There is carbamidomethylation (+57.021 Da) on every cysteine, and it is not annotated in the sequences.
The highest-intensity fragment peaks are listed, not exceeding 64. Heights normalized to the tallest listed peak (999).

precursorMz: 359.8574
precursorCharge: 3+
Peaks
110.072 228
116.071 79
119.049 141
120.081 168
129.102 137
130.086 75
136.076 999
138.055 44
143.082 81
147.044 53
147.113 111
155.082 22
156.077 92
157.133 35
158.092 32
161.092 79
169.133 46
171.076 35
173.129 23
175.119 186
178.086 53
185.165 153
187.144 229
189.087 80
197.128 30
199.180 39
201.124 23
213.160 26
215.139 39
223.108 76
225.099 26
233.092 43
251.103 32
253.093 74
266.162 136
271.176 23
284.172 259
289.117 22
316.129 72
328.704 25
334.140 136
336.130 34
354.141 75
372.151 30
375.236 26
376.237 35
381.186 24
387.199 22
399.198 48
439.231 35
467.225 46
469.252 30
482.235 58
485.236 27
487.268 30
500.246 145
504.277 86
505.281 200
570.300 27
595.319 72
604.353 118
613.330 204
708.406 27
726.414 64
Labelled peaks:
147.11,y1
284.17,y2
399.20,y3
500.25,y4
613.33,y5
726.41,y6
251.10,b2
129.10,y1-H2O
130.09,y1-NH3
266.16,y2-H2O
381.19,y3-H2O
482.24,y4-H2O
595.32,y5-H2O
708.41,y6-H2O
233.09,b2-H2O
334.14,b3-H2O
223.11,a2
161.09,int. ST-CO
171.08,int. ST-H2O
187.14,int. TI-CO
189.09,int. ST
197.13,int. TI-H2O
215.14,int. TI
225.10,int. DH-CO
253.09,int. DH
336.13,int. TDH-H2O
354.14,int. TDH
467.23,int. LTDH
110.07,imm H
136.08,imm Y
Ranked matches:
* YSTILTDHK: high
Formula: C48H76N12O16
Calculated mass: 1076.5502 Da
Precursor error: +0.1 ppm
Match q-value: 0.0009
Residues the ladder does not order: Y1-S2

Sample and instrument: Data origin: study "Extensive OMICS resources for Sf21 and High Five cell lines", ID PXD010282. Organisms in this study: Spodoptera frugiperda and Trichoplusia ni. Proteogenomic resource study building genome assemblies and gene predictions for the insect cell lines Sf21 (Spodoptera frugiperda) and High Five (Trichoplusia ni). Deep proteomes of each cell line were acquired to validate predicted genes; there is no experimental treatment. The sample: strain: Sf21; material: cells; extract: tryptic peptides, high pH reversed-phase prefractionated; method: MaxQuant Andromeda peak list, HCD FTMS. Proteolysis was carried out with trypsin. Processing: isotope clusters collapsed and converted to charge 1; other peaks left as measured.